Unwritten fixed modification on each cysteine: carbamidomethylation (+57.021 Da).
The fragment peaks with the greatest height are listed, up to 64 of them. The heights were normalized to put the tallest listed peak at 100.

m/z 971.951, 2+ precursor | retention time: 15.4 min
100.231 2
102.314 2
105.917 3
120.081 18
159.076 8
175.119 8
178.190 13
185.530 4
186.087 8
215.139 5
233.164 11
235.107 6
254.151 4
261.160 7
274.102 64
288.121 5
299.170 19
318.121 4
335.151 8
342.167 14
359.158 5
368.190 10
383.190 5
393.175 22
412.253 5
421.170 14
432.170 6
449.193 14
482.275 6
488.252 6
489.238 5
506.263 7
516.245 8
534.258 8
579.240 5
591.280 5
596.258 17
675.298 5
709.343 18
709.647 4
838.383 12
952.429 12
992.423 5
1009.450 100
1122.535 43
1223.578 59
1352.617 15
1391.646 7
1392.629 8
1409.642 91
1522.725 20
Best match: TGDFLGETIGNELFNCR
Reliability: 0.99
Other candidates: n/a
Modified residues: only the fixed ones; Elemental formula: C83H127N23O29S; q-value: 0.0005; Observed mass: 1941.887 Da
Peak assignments: 120.081: immonium F, 159.076: b2, 175.119: y1, 215.139: TI internal, 233.164: FL-CO internal, 261.160: FL internal, 274.102: b3, 288.121: GET internal, 318.121: y2-NH3, 335.151: y2, 393.175: a4, 421.170: b4, 432.170: y3-NH3, 449.193: y3, 506.263: a5, 516.245: b5-H2O, 534.258: b5, 591.280: b6, 596.258: y4, 709.343: y5, 838.383: y6, 952.429: y7, 992.423: y8-NH3, 1009.450: y8, 1122.535: y9, 1223.578: y10, 1352.617: y11, 1391.646: y12-H2O, 1392.629: y12-NH3, 1409.642: y12, 1522.725: y13

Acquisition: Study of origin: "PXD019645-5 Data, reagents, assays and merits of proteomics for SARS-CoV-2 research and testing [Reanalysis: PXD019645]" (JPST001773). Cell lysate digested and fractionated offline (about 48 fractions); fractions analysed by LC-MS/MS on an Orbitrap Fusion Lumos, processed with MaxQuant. Enzyme used for proteolysis: trypsin. Instrument used: Orbitrap Fusion Lumos.